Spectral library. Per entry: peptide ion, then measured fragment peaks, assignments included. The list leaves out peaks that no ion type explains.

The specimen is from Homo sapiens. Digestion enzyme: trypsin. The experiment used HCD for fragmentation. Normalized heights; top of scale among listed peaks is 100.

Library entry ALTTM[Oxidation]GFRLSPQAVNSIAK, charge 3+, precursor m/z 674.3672
129.102:10 "y1-H2O"
130.086:8 "y1-NH3"
147.113:19 "y1"
157.133:100 "a2"
175.107:9 "int. TT-CO"
185.091:6 "int. SP"
185.128:61 "b2"
202.082:5 "int. NS"
203.103:7 "int. TT"
218.150:23 "y2"
226.116:7 "int. PQ"
268.165:8 "b3-H2O"
286.174:12 "b3"
331.232:4 "y3"
369.217:4 "b4-H2O"
387.228:6 "b4"
418.268:7 "y4"
464.266:20 "y9++"
532.310:11 "y5"
631.384:14 "y6"
642.366:4 "y12++"
668.370:15 "precursor-H2O+++"
702.428:14 "y7"
715.919:6 "y13++"
744.422:52 "y14++"
809.428:11 "y15-NH3++"
817.938:37 "y15++"
836.467:16 "y16-CH4SO++"
859.469:5 "y16-H2O++"
868.462:50 "y16++"
886.989:34 "y17-CH4SO++"
909.997:7 "y17-H2O++"
910.454:19 "y17-NH3++"
918.985:89 "y17++"
927.520:27 "y9"
989.523:4 "b9-H2O"
1094.587:11 "b10"
ID confidence: 99%

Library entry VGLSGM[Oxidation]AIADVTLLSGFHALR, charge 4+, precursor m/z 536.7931
120.081:27 "imm(F)"
129.102:7 "a2"
157.097:7 "b2"
157.134:6 "int. AI-CO"
173.128:9 "int. LS-CO"
175.119:8 "y1"
185.128:8 "int. AI"
187.071:9 "int. AD"
187.145:40 "int. TL-CO"
199.179:5 "int. LL-CO"
201.123:11 "int. LS"
215.139:28 "int. TL"
227.174:7 "int. LL"
298.140:6 "int. DVT-H2O"
316.150:9 "int. DVT"
350.697:6 "y6++"
387.189:6 "int. ADVT"
394.213:22 "y7++"
441.753:7 "y8-H2O++"
450.754:40 "y8++"
496.299:19 "y4"
507.298:22 "y9++"
557.823:28 "y10++"
561.275:18 "b6"
568.312:7 "b7-CH4SO"
607.356:8 "y11++"
614.297:12 "b7-H2O"
632.308:29 "b7"
643.367:7 "y5"
664.868:7 "y12++"
700.390:48 "y6"
745.390:7 "b8"
787.418:100 "y7"
900.505:68 "y8"
1013.584:25 "y9"
1114.625:11 "y10"
ID confidence: 99%

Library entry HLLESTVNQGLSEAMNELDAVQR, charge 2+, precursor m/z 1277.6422
110.072:33 "imm(H)"
175.119:16 "y1"
223.155:68 "a2"
251.151:100 "b2"
346.224:61 "b3-H2O"
364.232:24 "b3"
402.246:20 "y3"
473.283:97 "y4"
493.278:32 "b4"
762.413:29 "b7-H2O"
894.473:21 "b8"
1022.536:34 "b9"
1075.511:22 "y9"
1146.571:44 "y10"
1192.646:26 "b11"
1269.126:90 "precursor-NH3++"
1362.628:73 "y12"
1475.721:20 "y13"
1532.731:72 "y14"
1774.844:59 "y16"
2062.009:21 "y19"
2082.001:24 "b19"
ID confidence: 99%

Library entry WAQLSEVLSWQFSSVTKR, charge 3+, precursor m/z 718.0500
101.071:32 "imm(Q)"
102.055:11 "imm(E)"
120.080:45 "imm(F)"
159.091:100 "imm(W)"
175.118:34 "y1"
230.128:20 "a2"
258.122:18 "b2"
312.153:9 "int. LSE-H2O"
316.148:17 "int. SEV"
330.163:5 "int. LSE"
386.180:13 "b3"
404.261:9 "y3"
429.231:7 "int. LSEV"
590.356:7 "y5"
613.314:5 "y10++"
669.857:6 "y11++"
677.389:33 "y6"
698.310:5 "b6-NH3"
712.373:9 "precursor-NH3+++"
797.381:5 "b7-NH3"
824.458:43 "y7"
935.482:7 "y8-NH3"
939.487:5 "y16-NH3++"
952.519:34 "y8"
1138.594:17 "y9"
1225.626:36 "y10"
1338.716:15 "y11"
ID confidence: 90%

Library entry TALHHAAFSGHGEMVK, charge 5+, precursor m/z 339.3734
110.072:21 "imm(H)"
120.081:100 "imm(F)"
129.103:34 "y1-H2O"
130.087:30 "y1-NH3"
145.098:19 "a2"
147.113:42 "y1"
159.077:3 "int. GE-CO"
173.093:15 "b2"
187.072:4 "int. GE"
195.089:3 "int. GH"
246.182:26 "y2"
275.126:4 "int. HH"
280.652:7 "b5++"
282.121:3 "int. SGH"
307.165:5 "b6-H2O++"
316.171:41 "b6++"
342.682:11 "b7-H2O++"
350.678:21 "y6++"
351.689:51 "b7++"
359.211:3 "y3-H2O"
377.224:5 "y3"
379.188:19 "y7++"
413.700:5 "y8-H2O++"
422.704:61 "y8++"
439.544:48 "b13+++"
469.893:14 "y13+++"
487.236:11 "y9-H2O++"
496.238:11 "y9++"
531.760:4 "y10++"
560.297:6 "b5"
563.290:17 "y5"
631.335:5 "b6"
702.374:5 "b7"
ID confidence: 99%